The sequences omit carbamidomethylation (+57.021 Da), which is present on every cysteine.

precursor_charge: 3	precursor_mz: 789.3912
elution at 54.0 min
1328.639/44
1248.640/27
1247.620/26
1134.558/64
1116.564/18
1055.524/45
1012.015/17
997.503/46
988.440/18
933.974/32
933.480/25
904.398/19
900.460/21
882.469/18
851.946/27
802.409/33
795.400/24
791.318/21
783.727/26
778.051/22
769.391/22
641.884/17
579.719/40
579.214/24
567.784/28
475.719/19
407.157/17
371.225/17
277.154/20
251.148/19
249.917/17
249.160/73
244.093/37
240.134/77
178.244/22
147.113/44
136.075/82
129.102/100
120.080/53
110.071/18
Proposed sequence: EKNEYVENILHDISW[Dioxidation]LGFK (85%); alternatively another sequence or form (15%)
Mods: dioxidation on W15; Chemical formula: C108H160N26O34; Monoisotopic mass: 2365.1590 Da; Explained intensity: 61%; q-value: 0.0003; Precursor neutral mass: 2365.152 Da; Order taken from the database: E1-E4, E7-L10, S14-F18
What each peak is:
m/z 110.071: H immonium
m/z 120.080: F immonium
m/z 129.102: y1-H2O
m/z 136.075: Y immonium
m/z 147.113: y1
m/z 240.134: b2-H2O
m/z 244.093: int. NE
m/z 251.148: int. LH
m/z 277.154: y2-NH3
m/z 407.157: int. NEY
m/z 567.784: y9^2
m/z 769.391: y6
m/z 783.727: precursor-NH3^3
m/z 802.409: y13^2
m/z 851.946: y14^2
m/z 882.469: y7
m/z 933.480: y15^2
m/z 933.974: y15^2 iso1
m/z 988.440: b8-H2O
m/z 997.503: y8
m/z 1134.558: y9

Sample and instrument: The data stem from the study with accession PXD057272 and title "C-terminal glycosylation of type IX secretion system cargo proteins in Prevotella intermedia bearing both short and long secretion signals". This one is from Prevotella intermedia ATCC 25611 = DSM 20706. The sample: strain: ATCC 25611; medium: brain-heart infusion and tryptic soy broth with hemin, vitamin K and cysteine; time: 24 h growth. Digestion was done with trypsin. Spectrometer: Orbitrap Fusion Lumos.